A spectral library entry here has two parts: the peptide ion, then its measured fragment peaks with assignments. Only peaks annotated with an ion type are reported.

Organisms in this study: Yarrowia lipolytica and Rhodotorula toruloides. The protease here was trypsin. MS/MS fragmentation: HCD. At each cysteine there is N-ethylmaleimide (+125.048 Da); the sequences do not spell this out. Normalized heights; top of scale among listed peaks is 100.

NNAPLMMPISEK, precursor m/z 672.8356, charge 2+
129.1014	2	y1-H2O
147.1124	2	y1
183.1488	3	internal PL-CO
201.0988	2	a2
211.1445	3	internal PL
212.0664	13	b2-NH3
229.0929	47	b2
282.1196	3	b3-H2O
283.1041	9	b3-NH3
300.1305	33	b3
342.1846	4	internal PLM
363.1873	4	y3
473.2293	3	internal PLMM
523.2758	14	y9^2
555.3110	2	y5-H2O
558.7949	6	y10^2
573.3253	26	y5
683.3635	2	internal PLMMPI
704.3657	13	y6
835.4060	18	y7
948.4893	12	y8
1027.5238	2	y9-H2O
1045.5428	100	y9
1116.5778	16	y10
Certainty: 0.99

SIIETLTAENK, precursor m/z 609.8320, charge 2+
129.1014	9	y1-H2O
147.1121	12	y1
173.1273	100	a2
187.1428	52	internal TL-CO
201.1224	51	b2
215.1379	29	internal TL
243.1334	20	internal IE
261.1537	13	y2
314.2082	13	b3
344.1829	11	internal IET
443.2537	8	b4
461.2361	8	y4
500.7698	18	y9-H2O^2
509.7735	13	y9^2
562.2845	35	y5
675.3631	19	y6
776.4124	73	y7
887.4448	16	y8-H2O
905.4562	74	y8
1000.5198	12	y9-H2O
1018.5366	91	y9
Certainty: 0.99

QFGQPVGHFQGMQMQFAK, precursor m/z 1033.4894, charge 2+
333.1564	14	b3
365.2161	11	y3
444.1859	11	b4-NH3
461.2130	8	b4
493.2782	8	y4
803.3887	35	y14^2
851.4130	8	b8
895.9293	16	y16^2
940.4362	20	y8
1024.4796	58	precursor-H2O^2
1024.9777	100	precursor-NH3^2
1215.5721	12	y10
1352.6365	11	y11
1409.6515	29	y12
1605.7676	27	y14
Certainty: 0.99

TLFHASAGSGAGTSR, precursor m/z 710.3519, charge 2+
110.0704	17	imm. H
120.0797	5	imm. F
175.1180	3	y1
187.1431	14	a2
209.1025	10	internal HA
215.1382	14	b2
257.1391	6	internal FH-CO
285.1338	15	internal FH
356.1710	6	internal FHA
362.2071	3	b3
420.2191	3	y4
471.2717	15	a4
499.2667	25	b4
520.7462	8	y12-H2O^2
529.7523	85	y12^2
542.3080	7	a5
548.2783	5	y6
552.2930	3	b5-H2O
570.3033	28	b5
594.2825	5	y13-H2O^2
603.2871	60	y13^2
635.3116	5	y7
639.3237	4	b6-H2O
657.3345	8	b6
659.8306	5	y14^2
692.3345	33	y8
701.3482	22	precursor-H2O^2
728.3727	5	b7
763.3698	23	y9
785.3898	3	b8
832.3912	4	y10-H2O
850.4022	90	y10
903.4276	3	y11-H2O
921.4396	100	y11
1000.4915	3	b11
1058.4976	32	y12
1205.5653	13	y13
Certainty: 0.99

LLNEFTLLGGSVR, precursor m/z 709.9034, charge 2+
120.0801	10	imm. F
175.1187	8	y1
199.1800	48	a2
216.0974	8	internal NE-CO
226.0812	7	internal NE-H2O
227.1749	29	b2
244.0922	19	internal NE
341.2178	19	b3
357.1754	9	internal LNE
391.1607	10	internal NEF
418.2401	16	y4
470.2607	17	b4
475.2625	85	y5
587.8164	10	y11-H2O^2
588.3467	62	y6
700.8964	7	precursor-H2O^2
701.4257	48	y7
718.3782	12	b6
802.4778	100	y8
831.4649	8	b7
949.5463	85	y9
1078.5876	41	y10
1174.6234	7	y11-H2O
1192.6302	99	y11
Certainty: 0.99

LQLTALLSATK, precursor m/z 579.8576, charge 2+
147.1124	2	y1
197.1283	2	internal LT-H2O
214.1547	4	a2
215.1388	3	internal LT
225.1232	14	b2-NH3
242.1497	60	b2
248.1605	2	y2
319.1969	3	y3
355.2343	7	b3
399.2599	1	internal LTAL
406.2296	9	y4
438.2715	1	b4-H2O
456.2837	2	b4
510.2955	2	b5-NH3
514.3110	12	y10-H2O^2
519.3137	9	y5
523.3163	2	y10^2
570.8535	3	precursor-H2O^2
571.3458	3	precursor-NH3^2
632.3978	11	y6
703.4341	17	y7
786.4658	2	y8-H2O
804.4811	46	y8
899.5544	6	y9-H2O
917.5654	100	y9
1028.5962	9	y10-NH3
1045.6193	4	y10
Certainty: 0.99